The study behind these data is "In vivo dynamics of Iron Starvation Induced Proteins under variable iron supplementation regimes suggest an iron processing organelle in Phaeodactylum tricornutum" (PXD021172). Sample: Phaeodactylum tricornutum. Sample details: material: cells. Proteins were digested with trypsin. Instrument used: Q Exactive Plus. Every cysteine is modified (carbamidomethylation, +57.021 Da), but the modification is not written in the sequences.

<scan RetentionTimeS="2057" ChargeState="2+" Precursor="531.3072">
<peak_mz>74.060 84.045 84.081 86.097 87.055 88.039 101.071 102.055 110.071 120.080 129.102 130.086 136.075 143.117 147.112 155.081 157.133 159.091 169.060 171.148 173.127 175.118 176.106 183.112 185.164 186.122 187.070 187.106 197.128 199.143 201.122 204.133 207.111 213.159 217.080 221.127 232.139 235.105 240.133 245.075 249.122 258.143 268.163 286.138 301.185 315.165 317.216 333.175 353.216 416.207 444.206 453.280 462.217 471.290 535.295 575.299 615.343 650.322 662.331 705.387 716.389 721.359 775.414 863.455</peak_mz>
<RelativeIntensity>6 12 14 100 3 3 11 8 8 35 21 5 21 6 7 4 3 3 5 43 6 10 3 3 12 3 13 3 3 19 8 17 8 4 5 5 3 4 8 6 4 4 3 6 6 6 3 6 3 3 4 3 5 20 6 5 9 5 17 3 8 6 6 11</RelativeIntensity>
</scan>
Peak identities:
* 86.097 = L/I immonium
* 171.148 = a2
* 120.080 = F immonium
* 129.102 = y1-18
* 471.290 = y5
* 199.143 = b2
* 204.133 = y2
* 84.081 = K-17 immonium
* 863.455 = y9
* 615.343 = y7
* 716.389 = y8
* 147.112 = y1
* 74.060 = T immonium
* 221.127 = internal FT-28
* 130.086 = y1-17
* 155.081 = internal PG
* 249.122 = internal FT
* 186.122 = y2-18
* 187.106 = y2-17
* 317.216 = y3
* 268.163 = internal PGI
Leading candidate: VVFTGSPGIGK
Estimated confidence: 90%
Alternative assignments: n/a
Calculated mass: 1060.5917 Da
Precursor error: +7.7 ppm
Intensity explained: 56%
Protein match: Aldehyde dehydrogenase (PHATRDRAFT_20445, B7FZZ1)
Organism: Phaeodactylum tricornutum
Precursor neutral mass: 1060.600 Da
Order not shown by the fragments: G5-S6, P7-G8